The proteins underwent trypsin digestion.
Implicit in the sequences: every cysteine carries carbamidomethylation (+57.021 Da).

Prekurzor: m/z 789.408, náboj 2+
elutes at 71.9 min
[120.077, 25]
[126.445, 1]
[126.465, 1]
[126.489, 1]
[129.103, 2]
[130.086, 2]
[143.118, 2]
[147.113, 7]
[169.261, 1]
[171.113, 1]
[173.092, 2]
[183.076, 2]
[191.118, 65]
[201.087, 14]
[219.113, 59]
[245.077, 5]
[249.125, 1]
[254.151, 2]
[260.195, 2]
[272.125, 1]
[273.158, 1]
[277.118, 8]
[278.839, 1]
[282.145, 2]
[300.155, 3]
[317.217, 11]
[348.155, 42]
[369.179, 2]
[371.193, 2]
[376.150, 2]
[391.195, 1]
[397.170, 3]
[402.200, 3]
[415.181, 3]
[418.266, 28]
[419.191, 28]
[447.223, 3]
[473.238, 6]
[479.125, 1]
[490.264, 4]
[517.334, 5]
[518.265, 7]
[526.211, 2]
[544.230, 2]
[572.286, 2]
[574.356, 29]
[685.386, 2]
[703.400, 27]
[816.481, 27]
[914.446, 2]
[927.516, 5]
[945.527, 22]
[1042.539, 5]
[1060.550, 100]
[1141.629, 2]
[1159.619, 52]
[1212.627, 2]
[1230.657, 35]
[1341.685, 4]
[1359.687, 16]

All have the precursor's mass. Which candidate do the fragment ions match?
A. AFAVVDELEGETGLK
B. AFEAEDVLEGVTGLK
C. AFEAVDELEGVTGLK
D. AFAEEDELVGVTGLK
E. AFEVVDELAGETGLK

Best fit: C
How many b and y ions match? 6 for A, 14 for B, 16 for C, 10 for D and 9 for E.

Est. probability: 0.99
Fragment ions: y1-H2O (129.10); y1-NH3 (130.09); int. AV-CO (143.12); y1 (147.11); int. AV (171.11); int. EA-CO (173.09); int. EA-H2O (183.08); a2 (191.12); int. EA (201.09); b2 (219.11); int. DE (245.08); int. FE-CO (249.13); y2 (260.20); int. FE (277.12); int. EAV-H2O (282.15); int. EAV (300.16); y3 (317.22); b3 (348.16); a4 (391.20); int. EAVD (415.18); y4 (418.27); b4 (419.19); int. FEAV (447.22); a5 (490.26); y5 (517.33); b5 (518.27); y6 (574.36); y7-H2O (685.39); y7 (703.40); y8 (816.48); y9-H2O (927.52); y9 (945.53); y10-H2O (1042.54); y10 (1060.55); y11 (1159.62); y12 (1230.66); y13-H2O (1341.69)